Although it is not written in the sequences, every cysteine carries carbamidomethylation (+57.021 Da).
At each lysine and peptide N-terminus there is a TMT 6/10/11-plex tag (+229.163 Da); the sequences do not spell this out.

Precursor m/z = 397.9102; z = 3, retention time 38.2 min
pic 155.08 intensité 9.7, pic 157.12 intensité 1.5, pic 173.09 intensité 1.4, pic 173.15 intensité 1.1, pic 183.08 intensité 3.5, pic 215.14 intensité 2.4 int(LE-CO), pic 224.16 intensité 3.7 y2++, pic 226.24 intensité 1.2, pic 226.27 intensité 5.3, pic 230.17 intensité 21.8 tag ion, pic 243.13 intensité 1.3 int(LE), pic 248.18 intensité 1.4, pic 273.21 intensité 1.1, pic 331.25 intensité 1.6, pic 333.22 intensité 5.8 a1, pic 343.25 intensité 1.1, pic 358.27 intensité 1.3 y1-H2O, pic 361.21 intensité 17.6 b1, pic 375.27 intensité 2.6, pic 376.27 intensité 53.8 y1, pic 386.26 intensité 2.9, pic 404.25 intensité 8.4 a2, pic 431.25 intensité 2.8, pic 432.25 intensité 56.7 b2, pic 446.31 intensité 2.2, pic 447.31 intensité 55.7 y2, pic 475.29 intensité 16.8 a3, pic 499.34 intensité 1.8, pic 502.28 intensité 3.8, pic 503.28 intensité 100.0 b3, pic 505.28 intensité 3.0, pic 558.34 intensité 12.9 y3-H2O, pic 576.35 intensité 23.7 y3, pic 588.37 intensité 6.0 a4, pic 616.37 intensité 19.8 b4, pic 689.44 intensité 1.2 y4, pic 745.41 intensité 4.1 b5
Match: MAALEAK
Conf.: 0.99
Molecular formula: C47[13C]8H96N10[15N]2O14S; Precursor error: -0.9 ppm; Bonds covered: 6 of 6; Organism: Homo sapiens; Order taken from the database: none

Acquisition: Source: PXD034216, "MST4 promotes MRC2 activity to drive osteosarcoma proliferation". Sample species: Homo sapiens. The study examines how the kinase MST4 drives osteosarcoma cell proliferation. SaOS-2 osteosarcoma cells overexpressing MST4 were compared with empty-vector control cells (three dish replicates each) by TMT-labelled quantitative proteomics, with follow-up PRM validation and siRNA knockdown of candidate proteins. The digestion used trypsin. Acquisition: HCD on Orbitrap Fusion.